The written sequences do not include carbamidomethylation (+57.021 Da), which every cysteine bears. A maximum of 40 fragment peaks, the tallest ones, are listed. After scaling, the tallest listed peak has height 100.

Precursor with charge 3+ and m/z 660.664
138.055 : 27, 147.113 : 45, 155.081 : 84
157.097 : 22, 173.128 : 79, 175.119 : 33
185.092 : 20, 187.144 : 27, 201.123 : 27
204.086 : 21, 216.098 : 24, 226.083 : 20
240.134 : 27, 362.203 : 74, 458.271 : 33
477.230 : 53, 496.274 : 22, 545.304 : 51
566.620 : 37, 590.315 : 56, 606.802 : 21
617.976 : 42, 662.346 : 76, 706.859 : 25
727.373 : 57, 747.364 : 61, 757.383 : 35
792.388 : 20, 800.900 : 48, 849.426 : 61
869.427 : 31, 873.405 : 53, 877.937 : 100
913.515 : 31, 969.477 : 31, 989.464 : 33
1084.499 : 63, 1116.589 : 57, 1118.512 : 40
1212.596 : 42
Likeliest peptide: GAPGPSTSLKDNQHLDSQK, confident
Modifications: none; Theoretical neutral mass: 1978.9708 Da; Matched intensity: 62%; From protein: Uncharacterized protein (JEQ12_019975, A0A6P3TAY9); Position in protein: 608-626; Organism: Ovis aries
Matched peaks:
138.055 : 27 "none", 147.113 : 45 "y1", 155.081 : 84 "internal PG"
157.097 : 22 "internal PS-CO", 173.128 : 79 "internal SL-CO", 175.119 : 33 "none"
185.092 : 20 "internal PS", 187.144 : 27 "none", 201.123 : 27 "internal SL"
204.086 : 21 "none", 216.098 : 24 "internal SQ", 226.083 : 20 "none"
240.134 : 27 "none", 362.203 : 74 "y3", 458.271 : 33 "none"
477.230 : 53 "y4", 496.274 : 22 "none", 545.304 : 51 "none"
566.620 : 37 "none", 590.315 : 56 "y5", 606.802 : 21 "y10^2"
617.976 : 42 "y17^3", 662.346 : 76 "none", 706.859 : 25 "y12^2"
727.373 : 57 "y6", 747.364 : 61 "none", 757.383 : 35 "y13^2"
792.388 : 20 "y14-NH3^2", 800.900 : 48 "y14^2", 849.426 : 61 "y15^2"
869.427 : 31 "y16-NH3^2", 873.405 : 53 "none", 877.937 : 100 "y16^2"
913.515 : 31 "none", 969.477 : 31 "y8", 989.464 : 33 "none"
1084.499 : 63 "y9", 1116.589 : 57 "none", 1118.512 : 40 "none"
1212.596 : 42 "y10"

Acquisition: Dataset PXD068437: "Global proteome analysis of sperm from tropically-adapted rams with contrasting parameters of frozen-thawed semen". Species sampled: Ovis aries. Proteins were cut into peptides with trypsin. For these measurements the instrument was Q Exactive Plus.